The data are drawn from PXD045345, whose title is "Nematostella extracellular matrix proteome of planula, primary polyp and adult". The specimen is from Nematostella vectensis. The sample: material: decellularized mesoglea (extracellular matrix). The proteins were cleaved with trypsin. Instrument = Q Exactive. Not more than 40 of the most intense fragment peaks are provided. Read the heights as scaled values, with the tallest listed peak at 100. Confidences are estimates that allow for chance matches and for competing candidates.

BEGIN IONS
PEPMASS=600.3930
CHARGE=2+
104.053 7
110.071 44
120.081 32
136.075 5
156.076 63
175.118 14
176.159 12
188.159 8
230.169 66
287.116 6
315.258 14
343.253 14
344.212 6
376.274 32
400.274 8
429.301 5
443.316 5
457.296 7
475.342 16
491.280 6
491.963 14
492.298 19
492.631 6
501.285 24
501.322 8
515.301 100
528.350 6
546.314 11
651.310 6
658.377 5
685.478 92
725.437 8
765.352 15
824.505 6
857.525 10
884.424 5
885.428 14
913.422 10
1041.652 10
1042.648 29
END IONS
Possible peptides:
- [TMT6plex]-IGDPIVK[TMT6plex]: 95%
Elemental formula: C50[13C]8H100N10[15N]2O14 | Calculated monoisotopic mass: 1198.7691 Da | Mass error: +2.0 ppm | From protein: Uncharacterized protein (NEMVEDRAFT_v1g233881, A7RFJ9) | Location: 686-692 | Residues whose order the peaks leave open: P4-I5
Annotated peaks: {"tag ion": 230.169, "a1": 315.258, "b1": 343.253, "y1": 376.274, "b2": 400.274, "y2": 475.342, "b3": 515.301, "y4": 685.478, "b5": 725.437, "b6": 824.505, "y6": 857.525}